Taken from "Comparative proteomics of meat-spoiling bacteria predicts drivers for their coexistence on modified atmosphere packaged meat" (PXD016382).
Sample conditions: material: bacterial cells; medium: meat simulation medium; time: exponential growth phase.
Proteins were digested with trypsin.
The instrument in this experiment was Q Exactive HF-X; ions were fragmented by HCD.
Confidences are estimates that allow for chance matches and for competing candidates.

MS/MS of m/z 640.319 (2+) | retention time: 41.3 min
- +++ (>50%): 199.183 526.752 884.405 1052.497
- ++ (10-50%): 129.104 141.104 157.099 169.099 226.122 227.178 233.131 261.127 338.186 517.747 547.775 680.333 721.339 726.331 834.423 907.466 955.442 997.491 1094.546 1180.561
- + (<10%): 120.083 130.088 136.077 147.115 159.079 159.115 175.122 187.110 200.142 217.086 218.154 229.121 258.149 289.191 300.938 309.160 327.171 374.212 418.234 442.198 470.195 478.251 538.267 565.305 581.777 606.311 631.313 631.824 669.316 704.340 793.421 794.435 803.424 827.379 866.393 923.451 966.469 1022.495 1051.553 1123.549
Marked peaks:
- 147.115: y1+
- 218.154: y2+
- 289.191: y3+
- 418.234: y4+
- 565.305: y5+
- 680.333: y6+
- 793.421: y7+
- 907.466: y8+
- 1022.495: y9+
- 1123.549: y10+
- 1180.561: y11+
- 157.099: b2+
- 258.149: b3+
- 130.088: y1-NH3+
- 200.142: y2-H2O+
- 581.777: y11-H2O++
- 470.195: b5-NH3+
- 129.104: a2+
- 631.313: precursor-H2O++
- 120.083: immonium F
Call: VGTDNIDFEAAK
Conf.: 0.99
Calculated monoisotopic mass: 1278.6092 Da
Bond coverage: 11 of 11
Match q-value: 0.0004
Neutral mass: 1278.623 Da
Termini: one end was not made by the enzyme